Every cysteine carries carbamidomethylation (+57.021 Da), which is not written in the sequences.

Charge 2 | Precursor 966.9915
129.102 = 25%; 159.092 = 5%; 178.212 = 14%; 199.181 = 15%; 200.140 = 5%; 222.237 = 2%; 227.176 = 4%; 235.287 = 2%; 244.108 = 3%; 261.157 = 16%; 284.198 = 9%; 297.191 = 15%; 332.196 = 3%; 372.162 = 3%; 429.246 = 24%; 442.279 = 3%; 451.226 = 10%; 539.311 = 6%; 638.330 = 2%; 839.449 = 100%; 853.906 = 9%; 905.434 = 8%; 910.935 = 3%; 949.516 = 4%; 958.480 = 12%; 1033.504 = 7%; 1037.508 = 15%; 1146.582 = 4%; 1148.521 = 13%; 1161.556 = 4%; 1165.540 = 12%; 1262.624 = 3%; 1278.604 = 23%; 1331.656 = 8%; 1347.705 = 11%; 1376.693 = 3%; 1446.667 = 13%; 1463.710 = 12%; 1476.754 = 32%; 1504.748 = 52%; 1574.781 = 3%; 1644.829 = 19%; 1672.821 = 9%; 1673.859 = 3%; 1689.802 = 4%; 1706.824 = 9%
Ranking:
- LIGWGQIQGGETIEPAKN + a sodium ion in place of a proton (+21.982 Da) (site open) - 90%
Fragment matches: b14 = 1504.748, a14 = 1476.754, y4 = 429.246, y2 = 261.157, a2 = 199.181, y10 = 1037.508, int(PAK) = 297.191, y14-NH3 = 1446.667, y11-NH3 = 1148.521, p-NH3++ = 958.480, y11 = 1165.540, y14 = 1463.710, y16++ = 853.906, b16 = 1672.821, b3 = 284.198, y16 = 1706.824, y8-H2O = 905.434, int(AK) = 200.140, imm. W = 159.092, y16-NH3 = 1689.802, b11 = 1161.556, b2 = 227.176, b12 = 1262.624, int(GW) = 244.108, y3 = 332.196, b6-NH3 = 638.330

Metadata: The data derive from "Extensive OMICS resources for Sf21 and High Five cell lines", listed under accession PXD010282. Species in the dataset: Spodoptera frugiperda and Trichoplusia ni. The protein sample was treated with trypsin for digestion. Processing: isotope clusters collapsed and converted to charge 1; other peaks left as measured.